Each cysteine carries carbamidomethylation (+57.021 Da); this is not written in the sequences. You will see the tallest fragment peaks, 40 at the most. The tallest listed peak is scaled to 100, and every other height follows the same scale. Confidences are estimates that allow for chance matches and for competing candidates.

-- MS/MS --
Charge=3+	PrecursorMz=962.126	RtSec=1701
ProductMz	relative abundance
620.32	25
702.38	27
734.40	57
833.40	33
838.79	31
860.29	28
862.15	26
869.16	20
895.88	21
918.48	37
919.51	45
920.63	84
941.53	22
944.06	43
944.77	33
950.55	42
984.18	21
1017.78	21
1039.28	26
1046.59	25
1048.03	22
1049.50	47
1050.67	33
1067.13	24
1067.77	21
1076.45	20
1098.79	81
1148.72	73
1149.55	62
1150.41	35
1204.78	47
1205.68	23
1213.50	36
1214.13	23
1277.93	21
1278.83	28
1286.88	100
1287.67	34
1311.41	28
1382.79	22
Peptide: AGAIM(+15.99)QTTQGAYGHVAYVESVNSN(+0.98)GSVR
Confidence in the match: 90%
Intensity explained: 56%; Bond coverage: 15 of 27; From protein: Staphylococcal secretory antigen ssaA2 (ssaA2, Q99RX4); Residues: 210-237; Precursor neutral mass: 2883.356 Da; Order taken from the database: A1-A3, Q6-T7, G10-A11, G13-H14, A16-Y17, E19-S20, S23-R28
Fragment assignments: y6 (620.32) | b14^2+ (702.38) | y7 (734.40) | y8 (833.40) | y16^2+ (838.79) | b17^2+ (869.16) | y25^3+ (895.88) | b9 or b18^2+ (918.48) | y19^2+ (984.18) | b11 (1046.59) | y20^2+ (1048.03) | y10 (1049.50) | y10 isotope (1050.67) | b21-H2O^2+ (1067.13) | b21^2+ (1076.45) | y21^2+ (1098.79) | y11 (1148.72) | y11 isotope (1149.55) | y23^2+ (1213.50) | y24^2+ (1286.88) | y13 (1382.79)

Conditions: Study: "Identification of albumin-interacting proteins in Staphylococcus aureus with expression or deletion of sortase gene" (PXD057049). The sample analysed here came from Staphylococcus aureus. Conditions of this sample: genotype: wild type; treatment: albumin bait; extract: albumin pull-down. The protein sample was treated with trypsin for digestion. Acquisition: CID on LTQ Orbitrap Elite. Expect fragment mass errors of up to 0.5 m/z.